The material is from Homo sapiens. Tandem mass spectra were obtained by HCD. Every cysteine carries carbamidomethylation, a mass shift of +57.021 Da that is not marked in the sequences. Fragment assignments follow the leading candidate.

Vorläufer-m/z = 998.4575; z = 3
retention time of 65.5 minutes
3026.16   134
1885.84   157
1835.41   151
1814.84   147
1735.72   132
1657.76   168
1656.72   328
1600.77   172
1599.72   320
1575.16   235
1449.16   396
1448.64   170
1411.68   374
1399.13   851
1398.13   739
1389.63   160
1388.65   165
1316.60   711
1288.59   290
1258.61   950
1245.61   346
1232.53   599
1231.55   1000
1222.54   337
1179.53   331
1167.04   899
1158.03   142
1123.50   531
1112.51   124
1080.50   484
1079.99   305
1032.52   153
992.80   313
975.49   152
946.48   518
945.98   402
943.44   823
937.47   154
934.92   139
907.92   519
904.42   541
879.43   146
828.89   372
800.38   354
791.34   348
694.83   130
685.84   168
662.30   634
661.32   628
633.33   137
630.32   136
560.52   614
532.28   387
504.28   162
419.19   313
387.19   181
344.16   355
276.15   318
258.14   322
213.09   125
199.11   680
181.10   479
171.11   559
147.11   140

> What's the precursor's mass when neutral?
Result 2992.351 Da; calc: (m/z − 1.00728) × 3.

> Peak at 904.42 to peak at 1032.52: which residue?
The residue mass of lysine (K) is 128.09, which matches the gap of 128.10.

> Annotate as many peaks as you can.
| m/z | ion |
|---|---|
| 147.11 | y_1 |
| 276.15 | y_2 |
| 662.30 | y_6 |
| 791.34 | y_7 |
| 904.42 | y_8 |
| 1032.52 | y_9 |
| 1258.61 | y_11 |
| 1599.72 | y_14 |
| 800.38 | y_14^2+ |
| 828.89 | y_15^2+ |
| 1814.84 | y_17 |
| 907.92 | y_17^2+ |
| 1885.84 | y_18 |
| 943.44 | y_18^2+ |
| 1079.99 | y_20^2+ |
| 1123.50 | y_21^2+ |
| 1167.04 | y_22^2+ |
| 1231.55 | y_23^2+ |
| 1316.60 | y_25^2+ |
| 1398.13 | y_26^2+ |
| 1448.64 | y_27^2+ |
| 199.11 | b_2 |
| 419.19 | b_4 |
| 532.28 | b_5 |
| 661.32 | b_6 |
| 1179.53 | b_11 |
| 1735.72 | b_17 |
| 258.14 | y_2-18 |
| 387.19 | y_3-18 |
| 934.92 | y_18-17^2+ |
| 1222.54 | y_23-18^2+ |
| 1389.63 | y_26-17^2+ |
| 181.10 | b_2-18 |
| 344.16 | b_3-18 |
| 1158.03 | b_22-17^2+ |
| 171.11 | a_2 |
| 504.28 | a_5 |
| 633.33 | a_6 |
| 992.80 | parent-17^3+ |
| 213.09 | internal-PD |
| 1080.50 | y_20^2+ 13C |

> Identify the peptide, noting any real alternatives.
PTYGLESSCIAGTGPDEPEKLEGAEEEK
Chance of being right: 99%
Alternatives: n/a

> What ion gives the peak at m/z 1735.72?
At m/z 1735.72 the ion is b_17, which denotes the first 17 residues (PTYGLESSCIAGTGPDE), charge 1+.

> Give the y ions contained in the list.
y1, y2, y6, y7, y8, y9, y11, y14, y15, y17, y18, y20, y21, y22, y23, y25, y26 and y27.

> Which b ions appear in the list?
b2, b4, b5, b6, b11 and b17.